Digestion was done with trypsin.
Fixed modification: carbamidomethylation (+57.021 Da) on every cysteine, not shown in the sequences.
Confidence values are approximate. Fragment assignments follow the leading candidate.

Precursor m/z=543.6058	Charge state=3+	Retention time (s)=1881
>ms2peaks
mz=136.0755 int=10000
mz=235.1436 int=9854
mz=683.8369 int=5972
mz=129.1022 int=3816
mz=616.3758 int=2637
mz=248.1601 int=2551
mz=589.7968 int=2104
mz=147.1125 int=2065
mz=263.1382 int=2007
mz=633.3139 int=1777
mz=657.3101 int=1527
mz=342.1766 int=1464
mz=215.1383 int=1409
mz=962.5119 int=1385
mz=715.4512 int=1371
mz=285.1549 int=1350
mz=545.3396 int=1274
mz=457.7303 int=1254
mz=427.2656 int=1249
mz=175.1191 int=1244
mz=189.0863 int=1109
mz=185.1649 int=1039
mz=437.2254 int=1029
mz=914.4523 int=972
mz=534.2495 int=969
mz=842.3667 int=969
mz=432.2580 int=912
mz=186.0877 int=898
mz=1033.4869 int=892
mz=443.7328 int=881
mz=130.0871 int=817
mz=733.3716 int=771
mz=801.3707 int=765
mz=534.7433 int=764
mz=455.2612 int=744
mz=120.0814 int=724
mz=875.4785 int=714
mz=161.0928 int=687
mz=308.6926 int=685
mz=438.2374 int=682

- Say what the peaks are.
  129.1022 y1-H2O, 130.0871 y1-NH3, 136.0755 imm(Y), 147.1125 y1, 161.0928 TS-CO internal, 189.0863 TS internal, 215.1383 y4-NH3(2+), 235.1436 a2, 248.1601 y2, 263.1382 b2, 534.7433 b10(2+), 589.7968 y11(2+), 633.3139 y12(2+), 683.8369 y13(2+), 733.3716 y14(2+), 875.4785 y8, 962.5119 y9

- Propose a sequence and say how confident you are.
  YVTSSESDAKDVVTK
Posterior probability: 99%

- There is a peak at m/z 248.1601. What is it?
  m/z 248.1601 is identified as y2, representing the last 2 residues (TK), charge 1+.